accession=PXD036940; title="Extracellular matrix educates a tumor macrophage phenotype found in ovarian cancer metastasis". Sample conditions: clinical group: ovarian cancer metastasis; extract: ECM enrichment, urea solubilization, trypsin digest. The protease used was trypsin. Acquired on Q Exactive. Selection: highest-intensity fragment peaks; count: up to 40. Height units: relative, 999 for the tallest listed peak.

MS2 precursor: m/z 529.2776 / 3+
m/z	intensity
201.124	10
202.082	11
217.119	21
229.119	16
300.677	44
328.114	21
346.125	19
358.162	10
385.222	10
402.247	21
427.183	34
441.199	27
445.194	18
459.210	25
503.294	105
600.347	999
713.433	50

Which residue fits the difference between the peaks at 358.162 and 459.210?
It works out to 101.048, which fits threonine (T) (residue mass 101.048).

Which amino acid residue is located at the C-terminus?
That is arginine (R).

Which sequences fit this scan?
IDETVNSNIPTNLR (99%)

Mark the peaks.
201.124 a2
202.082 NS internal
229.119 b2
300.677 y5++
328.114 DET-H2O internal
346.125 DET internal
358.162 b3
385.222 y3-NH3
402.247 y3
441.199 b4-H2O
445.194 DETV internal
459.210 b4
503.294 y4
600.347 y5
713.433 y6

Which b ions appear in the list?
b2, b3 and b4.